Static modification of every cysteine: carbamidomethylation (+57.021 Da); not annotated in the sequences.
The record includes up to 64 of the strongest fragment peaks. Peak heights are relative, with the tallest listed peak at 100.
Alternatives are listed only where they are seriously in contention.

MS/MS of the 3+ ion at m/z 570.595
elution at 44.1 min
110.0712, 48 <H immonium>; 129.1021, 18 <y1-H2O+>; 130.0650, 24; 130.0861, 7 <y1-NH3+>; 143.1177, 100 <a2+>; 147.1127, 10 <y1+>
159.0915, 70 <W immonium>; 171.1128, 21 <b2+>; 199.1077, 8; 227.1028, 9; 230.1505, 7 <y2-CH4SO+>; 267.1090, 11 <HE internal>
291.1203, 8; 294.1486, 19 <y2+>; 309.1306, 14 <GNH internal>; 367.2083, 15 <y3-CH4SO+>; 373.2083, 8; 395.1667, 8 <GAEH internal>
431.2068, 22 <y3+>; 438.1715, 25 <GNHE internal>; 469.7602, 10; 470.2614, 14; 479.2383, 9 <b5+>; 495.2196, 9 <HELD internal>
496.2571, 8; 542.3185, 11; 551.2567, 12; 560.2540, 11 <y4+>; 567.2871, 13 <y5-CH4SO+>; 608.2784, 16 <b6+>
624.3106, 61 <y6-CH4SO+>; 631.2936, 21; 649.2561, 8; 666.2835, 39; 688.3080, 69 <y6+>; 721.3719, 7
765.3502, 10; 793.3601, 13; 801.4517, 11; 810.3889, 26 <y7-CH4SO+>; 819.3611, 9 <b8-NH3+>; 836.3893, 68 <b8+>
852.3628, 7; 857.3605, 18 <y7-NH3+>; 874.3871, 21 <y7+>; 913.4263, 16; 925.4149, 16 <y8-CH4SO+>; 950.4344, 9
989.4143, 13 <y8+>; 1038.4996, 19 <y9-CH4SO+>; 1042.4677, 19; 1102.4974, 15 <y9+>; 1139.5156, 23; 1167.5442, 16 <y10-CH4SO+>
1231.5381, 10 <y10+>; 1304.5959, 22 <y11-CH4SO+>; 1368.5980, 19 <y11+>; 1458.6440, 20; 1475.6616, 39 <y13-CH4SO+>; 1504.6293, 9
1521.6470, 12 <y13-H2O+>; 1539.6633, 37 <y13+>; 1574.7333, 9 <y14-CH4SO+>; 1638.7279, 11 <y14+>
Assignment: AVGNHELDWGAEHM(ox)K - 99%
Elemental formula: C73H108N22O24S
Matched intensity: 75%
Bonds covered: 12 of 14
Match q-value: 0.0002
Precursor neutral mass: 1708.763 Da
Order taken from the database: G3-N4, G10-A11

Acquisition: Protease: trypsin. What were the spectra measured on? Orbitrap Exploris 480.